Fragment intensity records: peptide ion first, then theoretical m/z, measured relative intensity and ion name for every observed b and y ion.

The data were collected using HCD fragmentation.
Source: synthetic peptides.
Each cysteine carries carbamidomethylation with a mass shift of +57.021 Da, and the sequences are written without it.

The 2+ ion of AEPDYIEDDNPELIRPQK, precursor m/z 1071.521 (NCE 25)
201.087 4 b(2)
372.224 13 y(3)
413.167 1 b(4)
528.325 22 y(4)
576.230 11 b(5)
641.409 7 y(5)
689.314 10 b(6)
727.368 2 y(12)(2+)
754.493 6 y(6)
783.910 4 y(13)(2+)
818.357 4 b(7)
865.441 17 y(14)(2+)
883.536 1 y(7)
933.384 3 b(8)
971.481 100 y(16)(2+)
980.589 20 y(8)
1036.003 2 y(17)(2+)
1048.411 6 b(9)
1094.632 15 y(9)
1162.453 5 b(10)
1209.659 10 y(10)
1324.686 7 y(11)
1388.549 2 b(12)
1453.728 14 y(12)
1501.633 2 b(13)
1566.812 7 y(13)
1614.717 3 b(14)
1770.818 5 b(15)

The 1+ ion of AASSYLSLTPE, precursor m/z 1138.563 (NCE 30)
143.081 8 b(2)
230.114 14 b(3)
245.113 100 y(2)
317.146 9 b(4)
480.209 34 b(5)
546.277 11 y(5)
593.293 25 b(6)
680.325 21 b(7)
793.409 9 b(8)
894.457 26 b(9)

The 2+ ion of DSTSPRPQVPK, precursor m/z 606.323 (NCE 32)
147.113 15 y(1)
203.066 4 b(2)
244.166 100 y(2)
304.114 2 b(3)
343.234 4 y(3)
411.253 5 y(7)(2+)
435.209 2 b(8)(2+)
454.769 5 y(8)(2+)
484.743 2 b(9)(2+)
505.293 6 y(9)(2+)
548.809 29 y(10)(2+)
568.345 3 y(5)
644.300 4 b(6)
821.499 17 y(7)
869.411 15 b(8)
908.531 9 y(8)
968.480 55 b(9)
1009.579 3 y(9)